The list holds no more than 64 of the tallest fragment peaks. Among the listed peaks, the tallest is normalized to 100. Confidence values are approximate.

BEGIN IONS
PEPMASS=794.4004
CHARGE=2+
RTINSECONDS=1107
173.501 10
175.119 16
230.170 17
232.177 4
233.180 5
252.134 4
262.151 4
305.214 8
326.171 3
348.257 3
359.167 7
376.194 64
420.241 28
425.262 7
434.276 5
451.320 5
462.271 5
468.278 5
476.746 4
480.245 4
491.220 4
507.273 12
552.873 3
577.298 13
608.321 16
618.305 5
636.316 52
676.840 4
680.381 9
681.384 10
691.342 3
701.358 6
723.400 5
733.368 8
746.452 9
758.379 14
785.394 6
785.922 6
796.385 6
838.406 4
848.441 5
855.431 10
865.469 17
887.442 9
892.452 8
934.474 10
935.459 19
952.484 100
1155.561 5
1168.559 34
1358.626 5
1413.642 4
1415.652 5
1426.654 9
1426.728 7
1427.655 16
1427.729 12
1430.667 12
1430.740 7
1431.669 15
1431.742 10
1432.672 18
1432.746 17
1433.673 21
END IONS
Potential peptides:
#1 [TMTpro]-DSEPPGPIDNSR (prob. 99%)
Error: +0.1 ppm
Explained intensity: 60%
Precursor neutral mass: 1586.786 Da
Peak assignments: y1 = 175.119, y2 = 262.151, y3 = 376.194, y4 = 491.220, y6 = 701.358, y7 = 758.379, y8 = 855.431, y9 = 952.484, y9++ = 476.746, y11 = 1168.559, b1 = 420.241, b2 = 507.273, b3 = 636.316, b4 = 733.368, b6 = 887.442, y3-NH3 = 359.167, y8-NH3 = 838.406, y9-H2O = 934.474, y9-NH3 = 935.459, b3-H2O = 618.305, a3 = 608.321, precursor-H2O++ = 785.394, int(PPG) = 252.134, int(PID) = 326.171, int(PPGPI) = 462.271, int(PGPID) = 480.245, int(PPGPID) = 577.298, intact tag = 305.214

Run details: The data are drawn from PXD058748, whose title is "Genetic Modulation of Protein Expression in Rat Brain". Species sampled: Rattus norvegicus. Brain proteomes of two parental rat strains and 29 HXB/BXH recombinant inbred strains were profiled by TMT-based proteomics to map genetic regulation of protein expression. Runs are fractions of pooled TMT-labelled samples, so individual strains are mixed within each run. Sample details: material: whole brain. The sample was digested using trypsin. Mass spectrometer Orbitrap Fusion, fragmentation HCD.